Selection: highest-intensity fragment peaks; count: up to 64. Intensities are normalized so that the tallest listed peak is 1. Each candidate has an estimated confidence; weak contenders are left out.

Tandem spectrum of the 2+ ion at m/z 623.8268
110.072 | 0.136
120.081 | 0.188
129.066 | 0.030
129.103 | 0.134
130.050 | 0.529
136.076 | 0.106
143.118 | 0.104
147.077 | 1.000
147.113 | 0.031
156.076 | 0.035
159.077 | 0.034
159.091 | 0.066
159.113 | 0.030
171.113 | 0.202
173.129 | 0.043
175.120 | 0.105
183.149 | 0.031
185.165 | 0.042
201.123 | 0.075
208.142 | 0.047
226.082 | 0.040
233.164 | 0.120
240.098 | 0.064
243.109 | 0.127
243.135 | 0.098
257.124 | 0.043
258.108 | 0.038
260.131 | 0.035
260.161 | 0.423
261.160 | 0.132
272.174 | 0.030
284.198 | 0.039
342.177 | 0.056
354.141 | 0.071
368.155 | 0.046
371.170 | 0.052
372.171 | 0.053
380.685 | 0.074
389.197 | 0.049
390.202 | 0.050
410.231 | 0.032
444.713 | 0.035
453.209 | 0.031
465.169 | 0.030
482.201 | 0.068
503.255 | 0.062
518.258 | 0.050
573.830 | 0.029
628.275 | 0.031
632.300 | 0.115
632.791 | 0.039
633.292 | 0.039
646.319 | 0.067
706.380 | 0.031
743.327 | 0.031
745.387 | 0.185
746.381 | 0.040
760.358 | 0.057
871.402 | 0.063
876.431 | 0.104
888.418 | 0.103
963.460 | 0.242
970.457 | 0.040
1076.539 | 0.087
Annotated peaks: 175.12 y1+, 503.26 y4+, 632.30 y5+, 745.39 y6+, 876.43 y7+, 963.46 y8+, 1076.54 y9+, 171.11 b2+, 284.20 b3+, 143.12 a2+
Best candidate: VALSMIEQAER
P(correct): 99%
Not ruled out: none found
PTMs: none
Formula: C52H91N15O18S
Precursor error: +0.3 ppm
Matched intensity: 20%
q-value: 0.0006
Neutral mass: 1245.639 Da

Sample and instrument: Enzymatic digestion was performed using trypsin. Spectra from Q Exactive, fragmentation method HCD.